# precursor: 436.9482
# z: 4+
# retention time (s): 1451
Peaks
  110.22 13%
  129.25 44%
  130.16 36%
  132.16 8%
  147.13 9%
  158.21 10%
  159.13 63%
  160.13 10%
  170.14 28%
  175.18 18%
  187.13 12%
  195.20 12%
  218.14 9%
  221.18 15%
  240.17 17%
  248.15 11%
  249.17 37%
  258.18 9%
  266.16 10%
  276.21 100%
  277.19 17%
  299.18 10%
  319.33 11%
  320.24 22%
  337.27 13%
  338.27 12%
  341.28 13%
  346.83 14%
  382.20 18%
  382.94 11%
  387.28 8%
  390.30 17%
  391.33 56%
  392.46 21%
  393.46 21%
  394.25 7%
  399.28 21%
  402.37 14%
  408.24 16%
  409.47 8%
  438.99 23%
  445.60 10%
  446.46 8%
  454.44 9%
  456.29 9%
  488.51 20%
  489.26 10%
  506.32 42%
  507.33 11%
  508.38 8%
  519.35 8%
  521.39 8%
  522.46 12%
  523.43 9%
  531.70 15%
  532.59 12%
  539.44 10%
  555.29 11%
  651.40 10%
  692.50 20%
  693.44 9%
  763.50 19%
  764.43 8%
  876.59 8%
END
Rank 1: QHAAMEKEQWN[Deamidated]DTR (very likely)
Chemical formula: C72H109N23O26S
Share of listed intensity explained: 47%
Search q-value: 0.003
Precursor neutral mass: 1743.764 Da
Residues the ladder does not order: Q1-H2, M5-Q9
Interpreted peaks:
imm H: 110.22
imm W: 159.13
y1: 175.18
b2-18: 248.15
b2-17: 249.17
y2-18: 258.18
b2: 266.16
y2: 276.21
b3-17: 320.24
b3: 337.27
y5^2: 346.83
y3: 391.33
y3 isotope: 392.46
b4: 408.24
b8-18^2: 454.44
y4-17: 489.26
y4: 506.32
y4 isotope: 507.33
b5-18: 521.39
y8^2 or b5: 539.44
y5: 692.50
y5 isotope: 693.44

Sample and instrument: Enzyme used for proteolysis: trypsin. The spectra come from Orbitrap Fusion, and fragmentation was by HCD. The fragment scans are low resolution (about ±0.5 m/z).